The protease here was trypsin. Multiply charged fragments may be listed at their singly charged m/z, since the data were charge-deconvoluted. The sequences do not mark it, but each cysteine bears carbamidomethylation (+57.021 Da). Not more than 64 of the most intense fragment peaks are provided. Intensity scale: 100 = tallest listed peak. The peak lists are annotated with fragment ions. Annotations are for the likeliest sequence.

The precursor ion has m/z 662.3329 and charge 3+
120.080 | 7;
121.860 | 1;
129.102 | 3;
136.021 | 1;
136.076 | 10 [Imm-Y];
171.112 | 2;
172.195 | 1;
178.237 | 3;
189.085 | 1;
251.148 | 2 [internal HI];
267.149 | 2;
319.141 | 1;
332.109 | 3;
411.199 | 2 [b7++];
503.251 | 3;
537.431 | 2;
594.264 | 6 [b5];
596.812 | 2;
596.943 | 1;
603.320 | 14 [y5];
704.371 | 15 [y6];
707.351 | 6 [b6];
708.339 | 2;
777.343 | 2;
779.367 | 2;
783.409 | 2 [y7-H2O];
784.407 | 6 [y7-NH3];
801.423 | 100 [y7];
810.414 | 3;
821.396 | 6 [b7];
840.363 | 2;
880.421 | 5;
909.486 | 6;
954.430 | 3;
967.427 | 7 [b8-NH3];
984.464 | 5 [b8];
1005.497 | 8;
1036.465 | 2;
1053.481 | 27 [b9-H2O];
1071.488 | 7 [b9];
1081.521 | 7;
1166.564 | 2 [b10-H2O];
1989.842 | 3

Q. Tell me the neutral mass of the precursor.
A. 1983.977 Da. Working: subtract the proton mass 1.00728 from the m/z, then multiply by 3.

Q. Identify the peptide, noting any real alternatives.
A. VNNEHINYSIPTSNINR
Reliability: very high, 99%
Alternative assignments: none found